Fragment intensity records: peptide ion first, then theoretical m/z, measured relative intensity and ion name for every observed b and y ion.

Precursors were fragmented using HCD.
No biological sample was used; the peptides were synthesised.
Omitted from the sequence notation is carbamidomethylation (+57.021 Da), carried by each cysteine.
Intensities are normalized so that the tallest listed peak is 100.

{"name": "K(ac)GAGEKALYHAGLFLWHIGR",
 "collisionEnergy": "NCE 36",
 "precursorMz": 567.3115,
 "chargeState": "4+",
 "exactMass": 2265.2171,
 "data": [[175.119,18,"y1"],[228.134,5,"b2"],[232.140,27,"y2"],[241.645,30,"y4 2+"],[261.154,4,"y6 3+"],[334.685,5,"y5 2+"],[345.224,56,"y3"],[436.244,6,"y11 3+"],[482.283,100,"y4"],[528.293,4,"y13 3+"],[549.291,23,"b10 2+"],[584.809,13,"b11 2+"],[613.330,55,"b6"],[653.862,15,"y11 2+"],[668.363,51,"y5"],[669.862,39,"b13 2+"],[684.367,17,"b7"],[735.394,13,"y12 2+"],[743.396,24,"b14 2+"],[781.447,24,"y6"],[797.452,22,"b8"],[928.515,19,"y7"],[960.515,19,"b9"],[961.507,10,"b17 2+"],[1098.621,22,"y9"],[1169.658,20,"y10"]]}

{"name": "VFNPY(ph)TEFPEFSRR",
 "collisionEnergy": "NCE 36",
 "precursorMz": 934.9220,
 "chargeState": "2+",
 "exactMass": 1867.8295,
 "data": [[175.119,81,"y1"],[247.144,44,"b2"],[361.187,11,"b3"],[418.252,10,"y3"],[469.746,31,"y7 2+"],[565.320,35,"y4"],[584.791,54,"y9 2+"],[754.832,96,"y11 2+"],[791.416,100,"y6"],[811.854,35,"y12 2+"],[885.388,30,"y13 2+"],[938.484,39,"y7"],[1168.575,11,"y9"]]}

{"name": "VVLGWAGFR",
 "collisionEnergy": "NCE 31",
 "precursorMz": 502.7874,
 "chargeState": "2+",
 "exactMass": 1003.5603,
 "data": [[175.119,6,"y1"],[199.144,47,"b2"],[312.228,3,"b3"],[318.666,4,"y5 2+"],[369.250,2,"b4"],[379.209,8,"y3"],[403.719,5,"y7 2+"],[450.246,18,"y4"],[636.325,15,"y5"],[693.347,62,"y6"],[806.431,100,"y7"],[905.499,6,"y8"]]}

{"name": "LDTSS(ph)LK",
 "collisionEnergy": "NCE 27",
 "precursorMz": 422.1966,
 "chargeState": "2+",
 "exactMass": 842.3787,
 "data": [[147.113,26,"y1"],[229.118,81,"b2"],[260.197,25,"y2"],[427.195,3,"y3"],[514.227,6,"y4"],[615.275,81,"y5"],[730.302,100,"y6"]]}

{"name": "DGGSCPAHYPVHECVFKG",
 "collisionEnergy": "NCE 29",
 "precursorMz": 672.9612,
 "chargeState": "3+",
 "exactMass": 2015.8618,
 "data": [[173.056,37,"b2"],[204.134,47,"y2"],[230.077,39,"b3"],[317.109,28,"b4"],[351.203,21,"y3"],[438.705,27,"y7 2+"],[450.271,6,"y4"],[477.140,9,"b5"],[536.766,17,"y9 2+"],[610.302,18,"y5"],[618.298,18,"y10 2+"],[639.770,12,"b12 2+"],[686.827,26,"y11 2+"],[704.291,19,"b13 2+"],[722.346,21,"y12 2+"],[739.344,22,"y6"],[770.872,100,"y13 2+"],[782.289,15,"b8"],[784.306,40,"b14 2+"],[833.840,33,"b15 2+"],[850.887,26,"y14 2+"],[876.403,24,"y7"],[894.403,21,"y15 2+"],[907.375,20,"b16 2+"],[922.914,12,"y16 2+"],[945.352,12,"b9"],[951.425,4,"y17 2+"],[975.472,4,"y8"],[1072.524,43,"y9"],[1141.473,14,"b11"],[1235.588,9,"y10"]]}

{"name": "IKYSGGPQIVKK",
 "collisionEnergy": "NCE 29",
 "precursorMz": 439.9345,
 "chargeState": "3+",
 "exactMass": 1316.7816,
 "data": [[147.113,58,"y1"],[242.186,24,"b2"],[275.208,42,"y2"],[356.739,26,"y6 2+"],[374.276,29,"y3"],[385.250,33,"y7 2+"],[413.761,21,"y8 2+"],[457.277,57,"y9 2+"],[487.360,34,"y4"],[538.809,100,"y10 2+"],[602.856,61,"y11 2+"],[606.325,24,"b6"],[615.419,11,"y5"],[712.472,20,"y6"],[826.515,61,"y8"],[831.436,9,"b8"],[913.547,51,"y9"],[1076.610,9,"y10"]]}

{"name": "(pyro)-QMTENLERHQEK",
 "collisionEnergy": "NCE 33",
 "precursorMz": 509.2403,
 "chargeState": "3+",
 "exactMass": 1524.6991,
 "data": [[147.113,9,"y1"],[243.080,13,"b2"],[276.155,8,"y2"],[344.127,13,"b3"],[349.191,7,"y5 2+"],[404.214,5,"y3"],[413.712,10,"y6 2+"],[470.254,20,"y7 2+"],[527.275,76,"y8 2+"],[541.273,4,"y4"],[561.753,1,"b9 2+"],[591.797,67,"y9 2+"],[642.321,100,"y10 2+"],[690.304,2,"b11 2+"],[697.374,5,"y5"],[700.297,2,"b6"],[707.841,2,"y11 2+"],[826.417,5,"y6"],[939.501,2,"y7"],[1053.544,2,"y8"]]}

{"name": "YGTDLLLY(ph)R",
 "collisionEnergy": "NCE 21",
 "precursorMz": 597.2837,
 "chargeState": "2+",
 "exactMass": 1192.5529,
 "data": [[175.119,9,"y1"],[221.092,11,"b2"],[322.140,12,"b3"],[418.149,42,"y2"],[437.167,25,"b4"],[487.241,20,"y7 2+"],[531.233,95,"y3"],[550.251,33,"b5"],[644.317,100,"y4"],[663.335,29,"b6"],[757.401,38,"y5"],[776.419,12,"b7"],[872.428,27,"y6"],[973.475,12,"y7"],[1030.497,13,"y8"]]}

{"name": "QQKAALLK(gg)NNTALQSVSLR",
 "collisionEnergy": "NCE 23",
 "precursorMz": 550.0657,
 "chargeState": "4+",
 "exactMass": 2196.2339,
 "data": [[175.119,2,"y1"],[237.655,2,"y4 2+"],[257.124,2,"b2"],[264.150,1,"b5 2+"],[281.171,4,"y5 2+"],[288.203,3,"y2"],[320.692,5,"b6 2+"],[345.201,14,"y6 2+"],[375.235,35,"y3"],[377.235,7,"b7 2+"],[401.743,13,"y7 2+"],[442.249,5,"b11 3+"],[456.257,1,"b4"],[465.928,13,"b12 3+"],[474.303,22,"y4"],[503.623,15,"b13 3+"],[527.294,2,"b5"],[544.807,1,"y10 2+"],[546.309,16,"b14 3+"],[555.325,2,"b9 2+"],[561.336,100,"y5"],[575.320,6,"b15 3+"],[612.346,2,"b10 2+"],[640.378,7,"b6"],[662.870,6,"b11 2+"],[689.394,82,"y6"],[690.399,29,"y18 3+"],[698.389,44,"b12 2+"],[722.897,13,"y12 2+"],[753.462,7,"b7"],[754.931,25,"b13 2+"],[779.439,5,"y13 2+"],[802.478,24,"y7"],[818.960,7,"b14 2+"],[862.476,5,"b15 2+"],[873.515,6,"y8"]]}

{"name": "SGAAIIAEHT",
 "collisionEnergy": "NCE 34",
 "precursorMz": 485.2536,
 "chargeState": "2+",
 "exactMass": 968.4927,
 "data": [[120.066,1,"y1"],[145.061,53,"b2"],[216.098,100,"b3"],[257.124,58,"y2"],[285.648,2,"y5 2+"],[287.135,58,"b4"],[342.190,1,"y6 2+"],[386.167,14,"y3"],[400.219,10,"b5"],[457.204,34,"y4"],[570.288,48,"y5"],[683.372,19,"y6"],[754.409,13,"y7"],[825.446,3,"y8"],[882.468,1,"y9"]]}

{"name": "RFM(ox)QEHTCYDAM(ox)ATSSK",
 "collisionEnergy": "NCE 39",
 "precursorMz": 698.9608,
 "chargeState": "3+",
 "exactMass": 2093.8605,
 "data": [[147.113,47,"y1"],[234.145,58,"y2"],[304.177,5,"b2"],[321.177,47,"y3"],[354.660,3,"b5 2+"],[422.225,29,"y4"],[423.190,34,"b6 2+"],[451.212,22,"b3"],[473.714,23,"b7 2+"],[493.262,24,"y5"],[553.729,27,"b8 2+"],[579.271,16,"b4"],[635.261,13,"b9 2+"],[640.297,8,"y6"],[692.774,100,"b10 2+"],[708.313,60,"b5"],[711.334,10,"y7"],[728.293,43,"b11 2+"],[801.810,6,"b12 2+"],[826.361,7,"y8"],[845.372,22,"b6"],[946.420,9,"b7"],[989.424,6,"y9"],[1149.455,3,"y10"]]}

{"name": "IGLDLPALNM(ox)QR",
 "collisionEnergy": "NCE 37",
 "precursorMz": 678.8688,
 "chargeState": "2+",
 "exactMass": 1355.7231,
 "data": [[171.113,41,"b2"],[175.119,10,"y1"],[284.197,13,"b3"],[303.178,8,"y2"],[399.224,64,"b4"],[423.219,23,"y7 2+"],[450.213,3,"y3"],[564.256,13,"y4"],[677.340,13,"y5"],[748.377,18,"y6"],[845.430,100,"y7"],[958.514,10,"y8"],[1073.541,8,"y9"]]}

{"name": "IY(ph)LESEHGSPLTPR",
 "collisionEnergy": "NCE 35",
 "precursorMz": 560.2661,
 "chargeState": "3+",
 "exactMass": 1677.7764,
 "data": [[175.119,28,"y1"],[272.172,21,"y2"],[357.121,68,"b2"],[373.219,6,"y3"],[432.738,42,"y8 2+"],[470.205,5,"b3"],[476.694,19,"b7 2+"],[505.205,13,"b8 2+"],[540.775,22,"y10 2+"],[548.721,4,"b9 2+"],[583.356,74,"y5"],[599.248,8,"b4"],[605.297,14,"y11 2+"],[661.839,22,"y12 2+"],[670.388,26,"y6"],[727.410,100,"y7"],[783.353,29,"y13 2+"],[864.469,28,"y8"],[993.511,5,"y9"],[1080.543,7,"y10"]]}

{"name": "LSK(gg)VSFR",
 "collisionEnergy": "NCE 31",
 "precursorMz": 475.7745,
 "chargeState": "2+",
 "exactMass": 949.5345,
 "data": [[175.119,13,"y1"],[201.123,12,"b2"],[322.187,10,"y2"],[375.716,17,"y5 2+"],[409.219,66,"y3"],[419.233,30,"y6 2+"],[443.261,9,"b3"],[508.288,100,"y4"],[542.330,3,"b4"],[750.426,51,"y5"],[837.458,84,"y6"]]}